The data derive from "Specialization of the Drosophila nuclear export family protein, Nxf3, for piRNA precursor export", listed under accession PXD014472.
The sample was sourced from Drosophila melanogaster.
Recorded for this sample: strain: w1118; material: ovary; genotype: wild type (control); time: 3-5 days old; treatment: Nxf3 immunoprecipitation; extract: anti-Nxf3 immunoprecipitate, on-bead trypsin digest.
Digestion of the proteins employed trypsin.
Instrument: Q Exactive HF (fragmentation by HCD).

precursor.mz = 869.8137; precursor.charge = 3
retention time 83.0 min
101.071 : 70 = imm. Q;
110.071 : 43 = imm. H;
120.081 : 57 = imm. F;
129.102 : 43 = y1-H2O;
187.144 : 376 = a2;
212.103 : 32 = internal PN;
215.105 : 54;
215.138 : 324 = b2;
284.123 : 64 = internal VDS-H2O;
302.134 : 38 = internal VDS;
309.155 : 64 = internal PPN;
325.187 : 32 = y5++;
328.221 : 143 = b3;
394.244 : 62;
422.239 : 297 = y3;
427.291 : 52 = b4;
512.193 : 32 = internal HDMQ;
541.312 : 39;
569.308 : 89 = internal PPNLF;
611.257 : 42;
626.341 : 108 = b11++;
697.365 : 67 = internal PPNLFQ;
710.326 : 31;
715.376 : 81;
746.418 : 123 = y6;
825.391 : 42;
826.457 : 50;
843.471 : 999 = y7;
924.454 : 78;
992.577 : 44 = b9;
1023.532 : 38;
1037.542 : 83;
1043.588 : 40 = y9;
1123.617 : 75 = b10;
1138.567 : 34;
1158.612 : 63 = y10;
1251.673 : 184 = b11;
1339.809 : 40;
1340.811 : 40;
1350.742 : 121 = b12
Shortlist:
1. TIIVTIVHDMQVVDSLPPNLFQK [high]
PTMs: none
Elemental formula: C119H195N29O34S
Calculated mass: 2606.4142 Da
Precursor mass error: +1.9 ppm
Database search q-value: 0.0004
Species: Drosophila melanogaster
Measured neutral mass: 2606.419 Da
Order not fixed by the main ion series: T1-I2, T5-D9, S15-L16, N19-L20, F21-K23